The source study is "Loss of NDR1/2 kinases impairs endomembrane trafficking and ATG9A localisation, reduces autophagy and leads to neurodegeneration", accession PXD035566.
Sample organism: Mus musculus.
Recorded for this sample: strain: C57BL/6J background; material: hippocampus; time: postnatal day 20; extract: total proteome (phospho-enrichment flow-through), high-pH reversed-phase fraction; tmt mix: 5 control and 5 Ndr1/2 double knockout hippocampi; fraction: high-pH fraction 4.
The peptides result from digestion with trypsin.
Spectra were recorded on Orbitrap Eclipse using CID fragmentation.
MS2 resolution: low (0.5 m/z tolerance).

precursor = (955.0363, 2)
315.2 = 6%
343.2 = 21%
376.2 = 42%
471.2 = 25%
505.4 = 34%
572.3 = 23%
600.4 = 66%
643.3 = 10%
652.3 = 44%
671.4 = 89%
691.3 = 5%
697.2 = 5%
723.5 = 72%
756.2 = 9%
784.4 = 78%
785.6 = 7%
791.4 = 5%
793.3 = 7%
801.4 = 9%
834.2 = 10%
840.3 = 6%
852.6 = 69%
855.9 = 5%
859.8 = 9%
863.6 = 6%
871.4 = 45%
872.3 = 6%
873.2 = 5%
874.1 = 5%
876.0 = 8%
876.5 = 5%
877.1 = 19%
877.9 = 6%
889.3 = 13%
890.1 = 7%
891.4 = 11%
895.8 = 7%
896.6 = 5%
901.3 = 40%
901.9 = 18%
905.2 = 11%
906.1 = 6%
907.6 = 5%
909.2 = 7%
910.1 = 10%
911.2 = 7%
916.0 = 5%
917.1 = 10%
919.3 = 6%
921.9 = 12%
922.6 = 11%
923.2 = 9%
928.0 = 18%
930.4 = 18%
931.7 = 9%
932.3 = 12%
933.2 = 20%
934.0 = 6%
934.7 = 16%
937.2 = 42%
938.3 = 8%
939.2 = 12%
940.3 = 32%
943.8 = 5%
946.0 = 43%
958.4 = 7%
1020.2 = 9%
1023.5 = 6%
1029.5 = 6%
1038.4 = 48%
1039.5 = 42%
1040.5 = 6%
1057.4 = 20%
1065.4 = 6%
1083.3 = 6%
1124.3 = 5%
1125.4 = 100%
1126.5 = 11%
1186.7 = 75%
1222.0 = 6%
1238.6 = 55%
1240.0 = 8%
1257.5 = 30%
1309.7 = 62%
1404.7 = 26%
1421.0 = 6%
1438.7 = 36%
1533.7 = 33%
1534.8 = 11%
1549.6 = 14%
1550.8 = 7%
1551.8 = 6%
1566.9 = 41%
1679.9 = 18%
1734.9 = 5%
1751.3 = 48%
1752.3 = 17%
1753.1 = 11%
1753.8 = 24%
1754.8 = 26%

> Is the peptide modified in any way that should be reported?
Yes, a TMT 6/10/11-plex tag on the N-terminus and a TMT 6/10/11-plex tag on K13.

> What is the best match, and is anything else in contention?
1) (+229.16)-LQEALSSVEAFEK(+229.16) (very strong, 99%)

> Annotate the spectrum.
a1 315.2 | b1 343.2 | y1 376.2 | b2 471.2 | y2 505.4 | a3 572.3 | b3 600.4 | a4 643.3 | y3 652.3 | b4 671.4 | y4 723.5 | b5 784.4 | y5 852.6 | b6 871.4 | b6 M+1 872.3 | precursor-H2O++ 946.0 | b7 958.4 | a8 1029.5 | y7 1038.4 | b8 1057.4 | y8 1125.4 | y8 M+1 1126.5 | b9 1186.7 | y9 1238.6 | b10 1257.5 | y10 1309.7 | b11 1404.7 | y11 1438.7 | b12 1533.7 | b12 M+1 1534.8 | y12 1566.9